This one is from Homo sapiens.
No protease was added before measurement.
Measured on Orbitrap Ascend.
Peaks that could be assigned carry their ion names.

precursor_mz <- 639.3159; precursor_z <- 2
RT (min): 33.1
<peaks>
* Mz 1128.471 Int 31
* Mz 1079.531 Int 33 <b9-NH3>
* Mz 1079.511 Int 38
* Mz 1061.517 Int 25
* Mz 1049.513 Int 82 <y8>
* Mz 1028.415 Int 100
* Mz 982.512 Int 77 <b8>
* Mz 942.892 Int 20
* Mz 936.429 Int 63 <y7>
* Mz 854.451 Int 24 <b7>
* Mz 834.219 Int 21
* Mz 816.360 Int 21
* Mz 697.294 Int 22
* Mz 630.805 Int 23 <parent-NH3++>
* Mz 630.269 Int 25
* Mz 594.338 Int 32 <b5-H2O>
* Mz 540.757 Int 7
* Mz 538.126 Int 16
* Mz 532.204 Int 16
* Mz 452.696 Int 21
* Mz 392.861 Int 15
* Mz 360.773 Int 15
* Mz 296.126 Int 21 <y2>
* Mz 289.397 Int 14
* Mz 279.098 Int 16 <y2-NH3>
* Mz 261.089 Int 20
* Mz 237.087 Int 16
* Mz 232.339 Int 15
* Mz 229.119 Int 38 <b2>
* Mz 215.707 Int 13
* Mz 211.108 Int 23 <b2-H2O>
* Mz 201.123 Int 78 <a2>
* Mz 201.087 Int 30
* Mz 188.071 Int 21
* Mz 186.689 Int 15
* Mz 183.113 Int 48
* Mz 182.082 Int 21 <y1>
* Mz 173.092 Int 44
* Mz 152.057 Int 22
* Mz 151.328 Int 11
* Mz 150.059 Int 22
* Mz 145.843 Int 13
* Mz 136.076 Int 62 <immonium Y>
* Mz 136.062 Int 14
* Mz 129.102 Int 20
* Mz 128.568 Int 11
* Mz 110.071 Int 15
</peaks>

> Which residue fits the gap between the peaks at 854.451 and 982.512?
Peak-to-peak difference 128.061; matches glutamine (Q), residue mass 128.059.

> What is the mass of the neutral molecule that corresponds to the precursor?
Applying (m/z − 1.00728) × 2 yields 1276.617 Da.

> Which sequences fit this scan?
{"EVLNRQNQNY": "near certain"}

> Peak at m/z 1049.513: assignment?
The peak at m/z 1049.513 is the ion y8, which here means the last 8 residues (LNRQNQNY), charge 1+.

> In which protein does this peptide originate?
Ninein-like protein (NINL, Q9Y2I6), residues 1136 to 1145.

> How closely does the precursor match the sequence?
Referenced to the computed m/z of 639.3153, the error is +1.0 ppm.

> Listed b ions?
b2, b7 and b8.